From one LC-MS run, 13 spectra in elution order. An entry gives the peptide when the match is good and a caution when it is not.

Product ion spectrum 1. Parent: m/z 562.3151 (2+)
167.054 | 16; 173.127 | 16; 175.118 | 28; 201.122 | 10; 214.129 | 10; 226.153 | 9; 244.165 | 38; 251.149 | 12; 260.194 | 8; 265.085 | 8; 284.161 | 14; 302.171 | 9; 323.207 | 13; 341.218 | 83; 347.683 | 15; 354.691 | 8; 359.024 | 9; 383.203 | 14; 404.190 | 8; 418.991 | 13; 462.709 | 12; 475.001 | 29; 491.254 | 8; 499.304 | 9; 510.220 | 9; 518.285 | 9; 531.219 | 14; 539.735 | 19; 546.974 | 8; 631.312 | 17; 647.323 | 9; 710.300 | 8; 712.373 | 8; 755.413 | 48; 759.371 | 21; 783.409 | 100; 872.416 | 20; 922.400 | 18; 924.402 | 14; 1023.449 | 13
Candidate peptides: {"GRPAASATAPPK": "90%"}
Formula: C48H82N16O15
Theoretical neutral mass: 1122.6146 Da
Error: +1.0 ppm
Measured neutral mass: 1122.616 Da
Assigned peaks:
* 783.409 = b9
* 341.218 = y3
* 755.413 = a9
* 244.165 = y2
* 347.683 = b8-H2O²⁺
* 284.161 = y6-NH3²⁺
* 383.203 = b9-H2O²⁺
* 323.207 = y3-H2O
* 214.129 = b2
* 226.153 = y2-H2O
* 712.373 = b8

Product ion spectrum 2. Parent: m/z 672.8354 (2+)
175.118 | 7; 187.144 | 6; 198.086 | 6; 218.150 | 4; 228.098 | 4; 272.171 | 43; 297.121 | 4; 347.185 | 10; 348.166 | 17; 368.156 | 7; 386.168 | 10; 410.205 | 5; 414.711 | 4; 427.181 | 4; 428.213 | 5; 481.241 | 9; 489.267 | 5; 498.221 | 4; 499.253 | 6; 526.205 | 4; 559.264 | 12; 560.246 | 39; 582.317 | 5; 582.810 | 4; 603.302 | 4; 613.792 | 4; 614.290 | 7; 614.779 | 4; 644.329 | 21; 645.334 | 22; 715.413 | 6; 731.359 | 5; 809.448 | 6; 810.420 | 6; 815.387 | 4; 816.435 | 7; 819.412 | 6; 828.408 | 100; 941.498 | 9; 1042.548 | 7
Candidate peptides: {"ASGSTIPSPAEEAK": "90%"}
Formula: C56H93N15O23
Theoretical neutral mass: 1343.6569 Da
Error: -0.5 ppm
Measured neutral mass: 1343.656 Da
Assigned peaks:
* 828.408 = y8
* 644.329 = y6
* 386.168 = b5-H2O
* 941.498 = y9
* 1042.548 = y10
* 198.086 = b3-H2O
* 499.253 = b6-H2O
* 731.359 = y7
* 414.711 = y8²⁺
* 498.221 = PAEEA internal
* 427.181 = PAEE internal
* 218.150 = y2

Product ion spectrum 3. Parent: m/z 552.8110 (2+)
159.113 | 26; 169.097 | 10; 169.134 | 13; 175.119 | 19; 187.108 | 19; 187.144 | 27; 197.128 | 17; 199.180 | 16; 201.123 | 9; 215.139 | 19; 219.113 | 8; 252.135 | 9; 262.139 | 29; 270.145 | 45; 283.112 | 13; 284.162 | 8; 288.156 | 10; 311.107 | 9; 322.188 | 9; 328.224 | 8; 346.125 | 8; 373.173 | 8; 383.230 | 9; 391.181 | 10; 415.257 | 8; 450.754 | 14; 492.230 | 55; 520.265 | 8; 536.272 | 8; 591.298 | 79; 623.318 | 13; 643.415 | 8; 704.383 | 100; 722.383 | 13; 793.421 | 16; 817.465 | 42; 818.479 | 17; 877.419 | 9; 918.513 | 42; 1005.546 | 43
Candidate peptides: {"VSTLIVTEDK": "99%"}
Formula: C48H85N11O18
Theoretical neutral mass: 1103.6074 Da
Error: +0.0 ppm
Measured neutral mass: 1103.607 Da
Assigned peaks:
* 704.383 = y6
* 591.298 = y5
* 492.230 = y4
* 270.145 = b3-H2O
* 1005.546 = y9
* 918.513 = y8
* 817.465 = y7
* 262.139 = y2
* 187.144 = TL-CO internal
* 159.113 = a2
* 215.139 = TL internal
* 187.108 = b2
* 197.128 = TL-H2O internal
* 450.754 = y8-H2O²⁺
* 391.181 = y3
* 169.097 = b2-H2O
* 288.156 = b3
* 201.123 = VT internal
* 383.230 = b4-H2O
* 346.125 = TED internal
* 328.224 = TLI internal
* 415.257 = STLI internal
* 373.173 = y3-H2O

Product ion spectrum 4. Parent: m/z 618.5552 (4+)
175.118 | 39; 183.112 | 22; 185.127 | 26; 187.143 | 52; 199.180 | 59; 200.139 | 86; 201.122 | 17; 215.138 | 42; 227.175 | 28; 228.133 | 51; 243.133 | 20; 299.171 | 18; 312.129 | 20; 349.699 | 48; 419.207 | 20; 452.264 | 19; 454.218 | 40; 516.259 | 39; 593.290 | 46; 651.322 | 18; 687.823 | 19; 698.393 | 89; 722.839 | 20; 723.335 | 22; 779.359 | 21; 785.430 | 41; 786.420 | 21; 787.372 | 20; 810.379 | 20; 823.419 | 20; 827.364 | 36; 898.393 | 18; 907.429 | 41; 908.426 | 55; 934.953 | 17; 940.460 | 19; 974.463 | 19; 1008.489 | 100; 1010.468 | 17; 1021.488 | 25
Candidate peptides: {"KFSHLDSAQTEEAEISPQVQAR": "60%"}
Measured neutral mass: 2470.192 Da
Assigned peaks:
* 698.393 = y6
* 349.699 = y6²⁺
* 785.430 = y7
* 175.118 = y1
* 723.335 = b13²⁺ isotope
* 787.372 = b14²⁺
* 722.839 = b13²⁺

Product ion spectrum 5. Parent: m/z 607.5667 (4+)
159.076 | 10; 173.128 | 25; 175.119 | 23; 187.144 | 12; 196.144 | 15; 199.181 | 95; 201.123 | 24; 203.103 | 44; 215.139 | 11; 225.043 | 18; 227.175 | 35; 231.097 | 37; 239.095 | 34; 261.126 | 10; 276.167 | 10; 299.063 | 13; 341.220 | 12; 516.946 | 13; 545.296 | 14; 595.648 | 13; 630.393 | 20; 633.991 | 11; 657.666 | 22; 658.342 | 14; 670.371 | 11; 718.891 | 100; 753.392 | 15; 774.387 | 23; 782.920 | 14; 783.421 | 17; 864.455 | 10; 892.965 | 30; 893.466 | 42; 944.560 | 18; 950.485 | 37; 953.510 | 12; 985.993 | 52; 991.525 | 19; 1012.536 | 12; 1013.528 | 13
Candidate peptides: {"LITEADGYQPHLIAPEQGYRR": "99%"}
Formula: C108H167N31O33
Theoretical neutral mass: 2426.2343 Da
Error: +1.4 ppm
Measured neutral mass: 2426.238 Da
Assigned peaks:
* 718.891 = y12²⁺
* 199.181 = a2
* 985.993 = y17²⁺
* 203.103 = TE-CO internal
* 893.466 = y15²⁺ isotope
* 231.097 = TE internal
* 950.485 = y16²⁺
* 227.175 = b2
* 892.965 = y15²⁺
* 175.119 = y1
* 657.666 = y17³⁺
* 783.421 = y13²⁺ isotope
* 753.392 = b14-NH3²⁺
* 545.296 = y9²⁺
* 782.920 = y13²⁺
* 595.648 = y15³⁺
* 187.144 = IT-CO internal
* 670.371 = y11²⁺
* 215.139 = IT internal
* 633.991 = y16³⁺
* 864.455 = y14²⁺

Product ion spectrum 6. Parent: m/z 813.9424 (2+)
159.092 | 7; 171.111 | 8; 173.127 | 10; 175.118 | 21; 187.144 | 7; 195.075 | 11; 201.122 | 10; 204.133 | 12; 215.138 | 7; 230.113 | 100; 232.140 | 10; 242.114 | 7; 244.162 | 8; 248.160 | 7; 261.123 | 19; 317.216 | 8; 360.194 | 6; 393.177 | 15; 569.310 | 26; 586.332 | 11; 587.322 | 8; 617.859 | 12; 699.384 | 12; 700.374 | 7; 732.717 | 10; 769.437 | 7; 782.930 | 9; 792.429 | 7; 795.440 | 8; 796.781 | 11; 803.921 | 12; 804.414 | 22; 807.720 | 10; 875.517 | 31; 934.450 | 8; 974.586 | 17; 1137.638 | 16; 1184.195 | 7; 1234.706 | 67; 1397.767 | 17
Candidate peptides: {"TQYPYVTGTSVIGIK": "90%"}
Formula: C75H119N17O23
Theoretical neutral mass: 1625.8665 Da
Error: +2.3 ppm
Measured neutral mass: 1625.870 Da
Assigned peaks:
* 230.113 = b2
* 1234.706 = y12
* 875.517 = y9
* 261.123 = YP internal
* 1397.767 = y13
* 974.586 = y10
* 1137.638 = y11
* 393.177 = b3
* 617.859 = y12²⁺
* 699.384 = y13²⁺
* 173.127 = VT-CO internal
* 201.122 = VT internal
* 317.216 = y3
* 171.111 = IG internal

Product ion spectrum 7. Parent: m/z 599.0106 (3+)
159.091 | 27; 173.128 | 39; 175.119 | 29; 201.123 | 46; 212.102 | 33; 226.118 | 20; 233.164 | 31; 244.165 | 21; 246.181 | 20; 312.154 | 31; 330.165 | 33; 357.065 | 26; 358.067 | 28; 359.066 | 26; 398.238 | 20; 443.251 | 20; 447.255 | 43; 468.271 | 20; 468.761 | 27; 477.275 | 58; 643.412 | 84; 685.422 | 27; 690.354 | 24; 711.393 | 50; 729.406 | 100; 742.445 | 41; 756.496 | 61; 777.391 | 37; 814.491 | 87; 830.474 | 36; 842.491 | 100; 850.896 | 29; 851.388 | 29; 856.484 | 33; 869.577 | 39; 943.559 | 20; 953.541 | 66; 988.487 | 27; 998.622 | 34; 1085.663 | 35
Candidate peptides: {"WRTVVSIPNGPSALAVK": "90%"}
Formula: C82H135N23O22
Theoretical neutral mass: 1794.0152 Da
Error: -2.9 ppm
Measured neutral mass: 1794.010 Da
Assigned peaks:
* 729.406 = b6
* 842.491 = b7
* 814.491 = a7
* 953.541 = y10
* 477.275 = y10²⁺
* 711.393 = b6-H2O
* 742.445 = y8
* 856.484 = y9
* 685.422 = y7
* 468.761 = y10-NH3²⁺
* 159.091 = immonium W
* 246.181 = y2
* 468.271 = y10-H2O²⁺
Apparently also in the isolation window: LSELLGIQVVK/2 at m/z 599.87, with b2 201.123, b3 330.165, b4 443.251, y6 643.412, y7 756.496, y8 869.577, y9 998.622, y10 1085.663

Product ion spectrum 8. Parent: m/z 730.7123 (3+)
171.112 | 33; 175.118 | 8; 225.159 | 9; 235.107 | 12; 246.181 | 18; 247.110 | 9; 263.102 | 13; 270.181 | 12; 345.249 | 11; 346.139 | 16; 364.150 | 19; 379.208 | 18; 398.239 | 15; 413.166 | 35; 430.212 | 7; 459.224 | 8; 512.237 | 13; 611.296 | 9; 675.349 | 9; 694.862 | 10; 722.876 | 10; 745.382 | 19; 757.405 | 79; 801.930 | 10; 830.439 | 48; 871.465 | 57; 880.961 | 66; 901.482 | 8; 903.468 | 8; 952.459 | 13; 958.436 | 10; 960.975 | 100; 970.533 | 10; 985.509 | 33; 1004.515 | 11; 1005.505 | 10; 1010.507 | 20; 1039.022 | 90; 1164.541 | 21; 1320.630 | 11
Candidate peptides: {"IGVC[+57.0215]TGIFRTDNVPAEDVVK": "99%"}
Formula: C95H156N26O31S
Theoretical neutral mass: 2189.1151 Da
Error: +0.0 ppm
Measured neutral mass: 2189.115 Da
Assigned peaks:
* 960.975 = y17²⁺
* 1039.022 = y19²⁺
* 757.405 = y7
* 880.961 = y16²⁺
* 830.439 = y15²⁺
* 413.166 = PAED internal
* 171.112 = b2
* 1010.507 = y18²⁺
* 745.382 = y13²⁺
* 379.208 = y7²⁺
* 246.181 = y2
* 952.459 = y17-NH3²⁺
* 512.237 = PAEDV internal
* 270.181 = b3
* 345.249 = y3
* 801.930 = y14²⁺
* 430.212 = b4

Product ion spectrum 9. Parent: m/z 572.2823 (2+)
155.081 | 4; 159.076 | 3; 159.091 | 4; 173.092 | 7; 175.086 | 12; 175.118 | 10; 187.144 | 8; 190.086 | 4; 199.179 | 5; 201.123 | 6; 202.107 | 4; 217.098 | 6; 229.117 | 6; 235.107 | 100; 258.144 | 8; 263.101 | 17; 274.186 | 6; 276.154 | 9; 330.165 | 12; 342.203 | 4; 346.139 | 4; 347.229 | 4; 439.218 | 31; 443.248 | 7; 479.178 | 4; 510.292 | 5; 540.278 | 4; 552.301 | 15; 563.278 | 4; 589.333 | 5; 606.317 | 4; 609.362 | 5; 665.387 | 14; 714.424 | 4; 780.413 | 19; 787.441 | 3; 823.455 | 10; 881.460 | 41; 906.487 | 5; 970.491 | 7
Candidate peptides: {"DFTDIIYEK": "99%"}
Formula: C53H78N10O18
Theoretical neutral mass: 1142.5496 Da
Error: +0.4 ppm
From protein: 1,4-dihydroxy-2-naphthoyl-CoA synthase (LOC104210817, A0A1U7UZC5)
Measured neutral mass: 1142.550 Da
Assigned peaks:
* 235.107 = a2
* 881.460 = y7
* 439.218 = y3
* 780.413 = y6
* 263.101 = b2
* 552.301 = y4
* 665.387 = y5
* 330.165 = TDI internal
* 276.154 = y2
* 258.144 = y2-H2O
* 443.248 = TDII internal
* 201.123 = DI-CO internal
* 229.117 = DI internal
* 479.178 = b4
* 342.203 = DII internal
* 563.278 = parent-H2O²⁺
* 346.139 = b3-H2O

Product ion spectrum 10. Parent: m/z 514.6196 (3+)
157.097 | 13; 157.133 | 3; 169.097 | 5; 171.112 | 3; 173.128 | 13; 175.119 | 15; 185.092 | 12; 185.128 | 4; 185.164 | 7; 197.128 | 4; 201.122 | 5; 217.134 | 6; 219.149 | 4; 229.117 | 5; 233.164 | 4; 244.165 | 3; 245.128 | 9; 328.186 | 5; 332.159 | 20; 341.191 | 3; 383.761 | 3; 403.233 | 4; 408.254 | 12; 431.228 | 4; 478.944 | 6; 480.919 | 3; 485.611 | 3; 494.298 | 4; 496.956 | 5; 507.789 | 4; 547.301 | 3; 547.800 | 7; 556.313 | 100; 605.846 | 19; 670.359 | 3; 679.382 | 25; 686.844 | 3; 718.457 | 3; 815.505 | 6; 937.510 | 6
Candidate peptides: {"SPFVPALAEALRDR": "90%"}
Formula: C69H112N20O20
Theoretical neutral mass: 1540.8362 Da
Error: +0.5 ppm
Measured neutral mass: 1540.837 Da
Assigned peaks:
* 556.313 = y10²⁺
* 679.382 = y12²⁺
* 332.159 = b3
* 605.846 = y11²⁺
* 175.119 = y1
* 157.097 = a2
* 185.092 = b2
* 245.128 = PF internal
* 547.800 = y10-NH3²⁺
* 217.134 = PF-CO internal
* 169.097 = PA internal
* 507.789 = y9²⁺
* 197.128 = VP internal
* 431.228 = b4
* 185.128 = AL internal
* 403.233 = a4
* 485.611 = y13³⁺
* 157.133 = AL-CO internal

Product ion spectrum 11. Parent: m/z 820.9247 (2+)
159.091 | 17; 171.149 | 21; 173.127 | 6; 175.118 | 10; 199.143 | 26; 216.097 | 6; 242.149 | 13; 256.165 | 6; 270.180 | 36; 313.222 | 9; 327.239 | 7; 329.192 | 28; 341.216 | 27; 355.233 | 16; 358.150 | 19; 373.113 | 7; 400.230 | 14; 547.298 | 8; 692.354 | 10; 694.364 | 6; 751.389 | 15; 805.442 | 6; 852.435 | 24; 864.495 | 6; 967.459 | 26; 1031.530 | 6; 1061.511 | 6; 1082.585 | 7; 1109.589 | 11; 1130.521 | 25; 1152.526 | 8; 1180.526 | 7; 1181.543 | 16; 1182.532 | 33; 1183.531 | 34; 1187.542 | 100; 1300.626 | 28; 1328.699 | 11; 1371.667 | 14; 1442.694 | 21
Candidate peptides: {"VVAALGYDTGFFAPGR": "99%"}
Formula: C77H113N19O21
Theoretical neutral mass: 1639.8358 Da
Error: -0.6 ppm
Measured neutral mass: 1639.835 Da
Assigned peaks:
* 1187.542 = y11
* 270.180 = b3
* 1300.626 = y12
* 329.192 = y3
* 341.216 = b4
* 199.143 = b2
* 967.459 = y9
* 1130.521 = y10
* 852.435 = y8
* 171.149 = a2
* 1442.694 = y14
* 355.233 = VAAL internal
* 751.389 = y7
* 400.230 = y4
* 1371.667 = y13
* 242.149 = VAA internal
* 175.118 = y1
* 313.222 = a4
* 547.298 = y5
* 256.165 = AAL internal
* 694.364 = y6

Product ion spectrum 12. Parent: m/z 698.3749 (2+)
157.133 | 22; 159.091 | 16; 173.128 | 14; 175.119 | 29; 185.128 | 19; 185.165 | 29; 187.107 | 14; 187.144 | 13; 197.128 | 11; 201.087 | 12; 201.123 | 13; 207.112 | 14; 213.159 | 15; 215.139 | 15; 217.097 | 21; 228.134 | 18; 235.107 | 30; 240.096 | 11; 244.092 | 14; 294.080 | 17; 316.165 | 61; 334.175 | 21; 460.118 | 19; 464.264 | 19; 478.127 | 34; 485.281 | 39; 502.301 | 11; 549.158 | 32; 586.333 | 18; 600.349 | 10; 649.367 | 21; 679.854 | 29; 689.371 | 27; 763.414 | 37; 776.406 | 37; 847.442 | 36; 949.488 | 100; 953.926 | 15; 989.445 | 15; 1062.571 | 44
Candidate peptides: {"FSVIWNFQQVK": "99%"}
Formula: C68H98N16O16
Theoretical neutral mass: 1394.7347 Da
Error: +0.4 ppm
Measured neutral mass: 1394.735 Da
Assigned peaks:
* 949.488 = y7
* 316.165 = b3-H2O
* 1062.571 = y8
* 763.414 = y6
* 235.107 = b2
* 185.165 = VI-CO internal
* 689.371 = parent-H2O²⁺
* 217.097 = b2-H2O
* 649.367 = y5
* 334.175 = b3
* 228.134 = QV internal
* 159.091 = immonium W
* 213.159 = VI internal
* 207.112 = a2
* 187.107 = SV internal
* 502.301 = y4

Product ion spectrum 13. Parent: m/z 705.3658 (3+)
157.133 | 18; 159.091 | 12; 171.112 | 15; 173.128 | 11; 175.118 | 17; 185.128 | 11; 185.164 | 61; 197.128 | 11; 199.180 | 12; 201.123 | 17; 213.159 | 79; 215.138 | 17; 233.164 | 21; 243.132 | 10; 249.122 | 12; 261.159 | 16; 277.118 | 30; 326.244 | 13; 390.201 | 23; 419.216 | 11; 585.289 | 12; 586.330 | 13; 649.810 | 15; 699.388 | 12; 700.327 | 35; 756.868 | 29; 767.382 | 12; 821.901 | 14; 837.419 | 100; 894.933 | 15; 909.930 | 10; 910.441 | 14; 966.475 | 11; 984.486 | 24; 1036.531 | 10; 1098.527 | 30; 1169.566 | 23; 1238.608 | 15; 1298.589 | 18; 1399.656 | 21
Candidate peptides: {"VLIFEITEANFPHEEAVR": "99%"}
Formula: C97H148N24O29
Theoretical neutral mass: 2113.0844 Da
Error: -4.2 ppm
Measured neutral mass: 2113.076 Da
Assigned peaks:
* 837.419 = y7
* 213.159 = b2
* 185.164 = a2
* 700.327 = y12²⁺
* 277.118 = FE internal
* 1098.527 = y9
* 756.868 = y13²⁺
* 984.486 = y8
* 1169.566 = y10
* 390.201 = IFE internal
* 1399.656 = y12
* 233.164 = IF-CO internal
* 1298.589 = y11
* 215.138 = IT internal
* 175.118 = y1
* 261.159 = IF internal
* 894.933 = y15²⁺
* 649.810 = y11²⁺
* 171.112 = AV internal
* 326.244 = b3
* 585.289 = y10²⁺
* 249.122 = FE-CO internal
* 419.216 = y7²⁺
* 966.475 = y8-H2O
* 197.128 = IT-H2O internal
* 243.132 = EI internal

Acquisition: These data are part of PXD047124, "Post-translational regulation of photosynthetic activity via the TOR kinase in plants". This one is from Nicotiana benthamiana. Sample conditions: material: leaf. Digest: trypsin. Fragment spectra were generated by HCD and measured on Q Exactive.